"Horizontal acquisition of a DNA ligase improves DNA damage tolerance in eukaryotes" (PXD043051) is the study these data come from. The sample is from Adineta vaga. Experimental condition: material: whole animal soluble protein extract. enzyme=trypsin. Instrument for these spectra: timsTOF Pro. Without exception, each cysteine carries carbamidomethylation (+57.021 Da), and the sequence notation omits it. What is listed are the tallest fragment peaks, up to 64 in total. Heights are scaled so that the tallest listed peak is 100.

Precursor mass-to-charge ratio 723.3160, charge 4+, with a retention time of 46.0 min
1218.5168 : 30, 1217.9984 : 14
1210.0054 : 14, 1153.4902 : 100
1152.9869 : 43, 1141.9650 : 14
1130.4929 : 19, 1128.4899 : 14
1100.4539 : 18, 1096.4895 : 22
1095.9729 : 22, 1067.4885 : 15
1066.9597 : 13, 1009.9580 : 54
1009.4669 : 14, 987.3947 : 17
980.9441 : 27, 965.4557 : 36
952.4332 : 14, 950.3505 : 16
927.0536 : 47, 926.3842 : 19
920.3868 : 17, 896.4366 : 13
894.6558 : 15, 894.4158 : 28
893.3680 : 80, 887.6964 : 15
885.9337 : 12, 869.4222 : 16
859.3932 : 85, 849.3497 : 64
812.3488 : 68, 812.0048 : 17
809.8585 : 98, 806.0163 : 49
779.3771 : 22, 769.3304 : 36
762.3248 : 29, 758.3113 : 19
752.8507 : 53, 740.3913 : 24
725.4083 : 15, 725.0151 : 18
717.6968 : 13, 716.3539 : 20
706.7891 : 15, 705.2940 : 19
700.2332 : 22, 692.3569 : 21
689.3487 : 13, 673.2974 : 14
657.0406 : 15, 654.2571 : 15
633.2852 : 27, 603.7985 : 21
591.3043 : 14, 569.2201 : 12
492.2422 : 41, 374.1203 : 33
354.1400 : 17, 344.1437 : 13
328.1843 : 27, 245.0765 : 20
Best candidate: IVDEEN[Deamidated]GDGGWVDTHHYADSTVTESR
Reliability: 80%
Observed mass: 2889.235 Da
Fragment assignments: 328.1843 (b3+), 344.1437 (int(VDE)), 354.1400 (int(DTH)), 374.1203 (int(DEE)), 492.2422 (y4+), 591.3043 (y5+), 633.2852 (y11++), 673.2974 (y18+++), 692.3569 (y6+), 758.3113 (b7+), 779.3771 (y7+), 809.8585 (y14++), 812.0048 (y22+++), 859.3932 (y15++), 893.3680 (y24+++), 894.4158 (y8+), 926.3842 (y25+++), 952.4332 (y16++), 965.4557 (y9+), 980.9441 (y17++), 987.3947 (b10+), 1009.4669 (y18++), 1066.9597 (y19++), 1141.9650 (b21-NH3++), 1152.9869 (y21++), 1153.4902 (y21++ isotope)